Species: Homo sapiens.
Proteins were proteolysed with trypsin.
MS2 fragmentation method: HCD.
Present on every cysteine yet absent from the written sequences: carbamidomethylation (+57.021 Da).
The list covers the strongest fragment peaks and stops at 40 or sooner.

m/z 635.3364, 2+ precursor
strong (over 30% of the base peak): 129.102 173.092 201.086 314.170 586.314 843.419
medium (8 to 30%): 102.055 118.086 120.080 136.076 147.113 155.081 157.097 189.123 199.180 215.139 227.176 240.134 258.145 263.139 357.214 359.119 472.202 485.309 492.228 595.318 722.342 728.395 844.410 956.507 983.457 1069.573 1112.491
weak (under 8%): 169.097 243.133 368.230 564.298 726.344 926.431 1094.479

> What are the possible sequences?
* AELLDNEKPAAV [0.99]

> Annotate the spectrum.
imm. E	102.06
y1	118.09
internal PA	169.10
a2	173.09
y2	189.12
internal LL-CO	199.18
b2	201.09
internal EL-CO	215.14
internal LL	227.18
internal PAA	240.13
internal EL	243.13
internal EK	258.15
b3	314.17
y4	357.21
internal DNE	359.12
internal KPAA	368.23
internal LDNE	472.20
y5	485.31
y7	728.40
y8	843.42
y9	956.51
y10	1069.57

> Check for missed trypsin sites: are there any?
Zero.

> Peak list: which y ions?
y1, y2, y4, y5, y7, y8, y9 and y10.

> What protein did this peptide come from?
Calcyclin-binding protein (CACYBP, Q9HB71), residues 52 to 63.